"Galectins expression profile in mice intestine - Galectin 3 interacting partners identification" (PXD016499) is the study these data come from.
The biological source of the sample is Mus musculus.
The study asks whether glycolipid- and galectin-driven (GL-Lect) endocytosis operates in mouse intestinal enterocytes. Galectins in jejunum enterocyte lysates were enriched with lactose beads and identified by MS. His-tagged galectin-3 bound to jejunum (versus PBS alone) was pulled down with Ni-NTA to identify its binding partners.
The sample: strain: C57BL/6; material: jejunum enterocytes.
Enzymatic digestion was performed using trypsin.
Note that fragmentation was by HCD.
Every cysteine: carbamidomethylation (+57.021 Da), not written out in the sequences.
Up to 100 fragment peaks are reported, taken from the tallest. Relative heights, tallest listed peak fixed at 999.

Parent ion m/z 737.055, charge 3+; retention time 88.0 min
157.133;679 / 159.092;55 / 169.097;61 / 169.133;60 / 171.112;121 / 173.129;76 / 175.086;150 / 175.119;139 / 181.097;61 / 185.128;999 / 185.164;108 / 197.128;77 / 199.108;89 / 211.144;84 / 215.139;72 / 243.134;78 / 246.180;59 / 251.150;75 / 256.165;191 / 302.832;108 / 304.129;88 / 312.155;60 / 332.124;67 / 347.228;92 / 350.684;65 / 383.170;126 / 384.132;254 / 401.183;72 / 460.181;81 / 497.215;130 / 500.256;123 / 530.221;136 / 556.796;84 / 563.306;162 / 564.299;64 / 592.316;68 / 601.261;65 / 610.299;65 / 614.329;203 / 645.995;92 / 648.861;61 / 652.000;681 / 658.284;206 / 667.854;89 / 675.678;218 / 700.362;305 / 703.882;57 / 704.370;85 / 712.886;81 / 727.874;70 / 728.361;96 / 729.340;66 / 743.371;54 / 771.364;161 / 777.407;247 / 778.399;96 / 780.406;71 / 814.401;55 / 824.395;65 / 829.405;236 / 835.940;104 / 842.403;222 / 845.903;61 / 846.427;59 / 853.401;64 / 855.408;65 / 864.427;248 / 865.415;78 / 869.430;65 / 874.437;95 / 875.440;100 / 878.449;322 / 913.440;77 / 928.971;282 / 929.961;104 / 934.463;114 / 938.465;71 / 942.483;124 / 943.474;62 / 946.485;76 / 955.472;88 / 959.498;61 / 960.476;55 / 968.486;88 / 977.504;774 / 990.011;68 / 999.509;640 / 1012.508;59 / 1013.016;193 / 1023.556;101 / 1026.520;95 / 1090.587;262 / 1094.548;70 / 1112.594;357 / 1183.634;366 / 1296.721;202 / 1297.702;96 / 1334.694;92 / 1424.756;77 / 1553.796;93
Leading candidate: ALAPTW[Oxidation]EQLALGLEHSETVK (90%)
PTMs: oxidation on W6
Chemical formula: C99H157N25O32
Cleavages seen: 16 of 19
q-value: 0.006
From protein: Thioredoxin domain-containing protein 5 (Txndc5, Q91W90)
Neutral mass: 2208.143 Da
Order not shown by the fragments: A1-L2, S16-E17, V19-K20
Fragment annotation:
246.180 y2+
347.228 y3+
563.306 y5+
700.362 y6+
350.684 y6++
829.405 y7+
942.483 y8+
999.509 y9+
500.256 y9++
1112.594 y10+
556.796 y10++
1183.634 y11+
592.316 y11++
1296.721 y12+
648.861 y12++
1424.756 y13+
712.886 y13++
1553.796 y14+
777.407 y14++
878.449 y15++
928.971 y16++
977.504 y17++
652.000 y17+++
1013.016 y18++
675.678 y18+++
185.128 b2+
256.165 b3+
913.440 b8+
1026.520 b9+
703.882 y13-H2O++
704.370 y13-NH3++
869.430 y15-H2O++
968.486 y17-H2O++
157.133 a2+
169.097 internal AP
171.112 internal LG
181.097 internal PT-H2O
199.108 internal PT
215.139 internal LE-CO
243.134 internal LE
304.129 internal TW[Oxidation]
332.124 internal W[Oxidation]E
383.170 internal PTW[Oxidation]-H2O
401.183 internal PTW[Oxidation]
460.181 internal W[Oxidation]EQ
530.221 internal PTW[Oxidation]E
658.284 internal PTW[Oxidation]EQ
771.364 internal PTW[Oxidation]EQL
159.092 immonium W